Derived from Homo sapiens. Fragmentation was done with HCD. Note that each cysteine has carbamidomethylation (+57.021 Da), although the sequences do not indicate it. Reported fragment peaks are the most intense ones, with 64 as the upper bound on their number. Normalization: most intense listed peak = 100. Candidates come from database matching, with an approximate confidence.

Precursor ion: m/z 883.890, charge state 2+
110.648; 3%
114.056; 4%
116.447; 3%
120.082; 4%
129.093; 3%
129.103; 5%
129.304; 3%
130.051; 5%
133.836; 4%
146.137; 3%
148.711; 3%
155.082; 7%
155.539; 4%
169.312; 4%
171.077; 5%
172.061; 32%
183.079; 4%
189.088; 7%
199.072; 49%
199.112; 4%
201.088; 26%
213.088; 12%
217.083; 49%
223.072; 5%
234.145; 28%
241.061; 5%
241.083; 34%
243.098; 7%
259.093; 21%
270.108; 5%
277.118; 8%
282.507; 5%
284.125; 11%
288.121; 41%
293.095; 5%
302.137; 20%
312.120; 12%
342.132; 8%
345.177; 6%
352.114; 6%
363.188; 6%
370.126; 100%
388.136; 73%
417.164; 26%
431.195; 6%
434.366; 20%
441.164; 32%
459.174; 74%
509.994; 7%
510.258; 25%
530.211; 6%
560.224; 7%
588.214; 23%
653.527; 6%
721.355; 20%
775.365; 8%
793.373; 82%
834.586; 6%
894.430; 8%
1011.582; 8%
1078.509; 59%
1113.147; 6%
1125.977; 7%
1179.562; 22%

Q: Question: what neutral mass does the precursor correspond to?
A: M = (m/z − 1.00728) × 2 = 1765.765 Da.

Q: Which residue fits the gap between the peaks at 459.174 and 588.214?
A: The residue matching the gap of 129.040 is glutamate (E), residue mass 129.043.

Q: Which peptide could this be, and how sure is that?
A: (ac)-ESEAETPSTPGEFESK
Reliability: very strong, 99%

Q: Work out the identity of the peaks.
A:
120.082,imm(F)
129.103,y1-H2O
155.082,internal PG
171.077,internal ST-H2O
172.061,b1
189.088,internal ST
199.072,internal SE-H2O
201.088,internal EA
217.083,internal SE
234.145,y2
241.083,b2-H2O
259.093,b2
270.108,internal SEA-H2O
277.118,internal EF
284.125,internal PGE
288.121,internal SEA
302.137,internal AET
345.177,y3-H2O
363.188,y3
370.126,b3-H2O
388.136,b3
417.164,internal SEAE
431.195,internal PGEF
441.164,b4-H2O
459.174,b4
510.258,y4
560.224,a5
588.214,b5
775.365,y7-H2O
793.373,y7
894.430,y8
1078.509,y10
1179.562,y11

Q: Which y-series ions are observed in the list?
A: y2, y3, y4, y7, y8, y10 and y11.

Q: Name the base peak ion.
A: m/z 370.126 = b3-H2O; the first 3 residues (ESE), charge 1+ after loss of water.

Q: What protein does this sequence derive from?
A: Sulfotransferase 4A1 (SULT4A1, Q9BR01), residues 3 to 18.

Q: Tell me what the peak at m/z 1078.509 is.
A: Identity of m/z 1078.509: y10 - the last 10 residues (PSTPGEFESK), charge 1+.